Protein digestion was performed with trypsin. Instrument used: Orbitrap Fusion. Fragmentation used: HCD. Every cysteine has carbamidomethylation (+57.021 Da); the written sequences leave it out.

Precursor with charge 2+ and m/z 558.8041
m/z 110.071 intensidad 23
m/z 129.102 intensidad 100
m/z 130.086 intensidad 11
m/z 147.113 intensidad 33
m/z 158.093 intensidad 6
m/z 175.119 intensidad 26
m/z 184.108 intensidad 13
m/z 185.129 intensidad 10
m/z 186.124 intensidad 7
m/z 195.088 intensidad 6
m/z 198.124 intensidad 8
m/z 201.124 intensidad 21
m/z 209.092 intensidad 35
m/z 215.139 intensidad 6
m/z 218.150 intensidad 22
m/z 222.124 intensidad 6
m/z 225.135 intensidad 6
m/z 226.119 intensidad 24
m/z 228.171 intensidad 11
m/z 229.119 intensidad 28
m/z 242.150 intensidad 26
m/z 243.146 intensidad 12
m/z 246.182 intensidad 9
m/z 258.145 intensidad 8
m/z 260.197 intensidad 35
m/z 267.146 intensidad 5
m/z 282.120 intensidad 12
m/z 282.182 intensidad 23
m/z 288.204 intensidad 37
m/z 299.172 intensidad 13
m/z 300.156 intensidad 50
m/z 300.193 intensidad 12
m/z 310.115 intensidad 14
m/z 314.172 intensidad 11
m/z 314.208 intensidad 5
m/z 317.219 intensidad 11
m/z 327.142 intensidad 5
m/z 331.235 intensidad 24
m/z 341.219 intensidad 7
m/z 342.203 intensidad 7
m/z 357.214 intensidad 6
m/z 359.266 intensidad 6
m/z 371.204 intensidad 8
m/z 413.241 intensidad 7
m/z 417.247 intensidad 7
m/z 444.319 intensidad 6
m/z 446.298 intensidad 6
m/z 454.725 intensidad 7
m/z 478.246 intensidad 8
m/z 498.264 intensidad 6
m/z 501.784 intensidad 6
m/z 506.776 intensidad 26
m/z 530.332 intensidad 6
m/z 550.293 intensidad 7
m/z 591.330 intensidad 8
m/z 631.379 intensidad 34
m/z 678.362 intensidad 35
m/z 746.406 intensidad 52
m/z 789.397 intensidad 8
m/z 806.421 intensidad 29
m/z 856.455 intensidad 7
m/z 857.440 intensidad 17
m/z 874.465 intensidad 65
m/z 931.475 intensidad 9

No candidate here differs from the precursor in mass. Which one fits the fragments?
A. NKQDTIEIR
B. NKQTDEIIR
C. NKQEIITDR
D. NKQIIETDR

A, which is NKQDTIEIR.

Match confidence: almost certain
Ion assignments: 158.093 y1-NH3, 175.119 y1, 225.135 b2-H2O, 226.119 b2-NH3, 243.146 b2, 288.204 y2, 371.204 b3, 417.247 y3, 501.784 y8++, 530.332 y4, 550.293 precursor-NH3++, 631.379 y5, 746.406 y6, 856.455 y7-H2O, 857.440 y7-NH3, 874.465 y7